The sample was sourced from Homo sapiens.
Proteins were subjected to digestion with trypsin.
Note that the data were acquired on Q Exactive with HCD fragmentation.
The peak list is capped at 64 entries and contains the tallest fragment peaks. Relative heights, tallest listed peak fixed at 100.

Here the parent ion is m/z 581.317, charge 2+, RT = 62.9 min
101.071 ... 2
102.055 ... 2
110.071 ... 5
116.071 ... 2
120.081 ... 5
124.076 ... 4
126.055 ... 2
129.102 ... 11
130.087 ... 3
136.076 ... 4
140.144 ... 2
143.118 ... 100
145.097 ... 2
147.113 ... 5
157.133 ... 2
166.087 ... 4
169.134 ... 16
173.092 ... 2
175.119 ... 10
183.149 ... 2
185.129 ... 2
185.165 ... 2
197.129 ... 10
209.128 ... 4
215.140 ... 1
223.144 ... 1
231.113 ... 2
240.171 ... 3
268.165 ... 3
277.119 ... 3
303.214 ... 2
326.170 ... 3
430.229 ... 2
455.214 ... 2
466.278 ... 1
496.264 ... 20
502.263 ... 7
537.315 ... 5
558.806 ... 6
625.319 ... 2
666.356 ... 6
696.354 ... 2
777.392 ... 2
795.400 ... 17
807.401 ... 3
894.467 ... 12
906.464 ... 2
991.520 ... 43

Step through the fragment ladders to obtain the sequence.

The precursor at m/z 581.317 with charge 2+ has a neutral mass of 1160.619 Da.

y ladder, starting at 19.018 for water plus a proton, read from the C-terminus:
y1 175.119: +156.101 = R
y2 303.214: +128.095 = K
y3 466.278: +163.064 = Y
y4 537.315: +71.037 = A
y5 666.356: +129.041 = E
y6 795.400: +129.044 = E
y7 894.467: +99.067 = V
y8 991.520: +97.053 = P
Interval from the last y ion to the full peptide (MH+): 170.11 = L/I with the terminal +57.02

b ions read from the N-terminal end; the starting point is a proton (1.007):
b? 268.165: +267.158 = a gap (residues unknown)
b? 625.319: +357.154 = a gap (residues unknown)
b? 696.354: +71.035 = A
Subtract the last b ion from the whole peptide (MH+, less water): 447.26 = a gap (residues unknown)

With a calculated mass of 1160.619 Da, [Carbamidomethyl]-LPVEEAYKR is the matched peptide. The mass differences alone cannot distinguish L from I.

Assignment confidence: 0.90
Explained peaks: [(102.055, "imm(E)"), (136.076, "imm(Y)"), (143.118, "a1"), (169.134, "int. PV-CO"), (175.119, "y1"), (197.129, "int. PV"), (240.171, "a2"), (268.165, "b2"), (303.214, "y2"), (326.170, "int. PVE"), (455.214, "int. PVEE"), (466.278, "y3"), (496.264, "y8++"), (537.315, "y4"), (625.319, "b5"), (666.356, "y5"), (696.354, "b6"), (777.392, "y6-H2O"), (795.400, "y6"), (894.467, "y7"), (991.520, "y8")]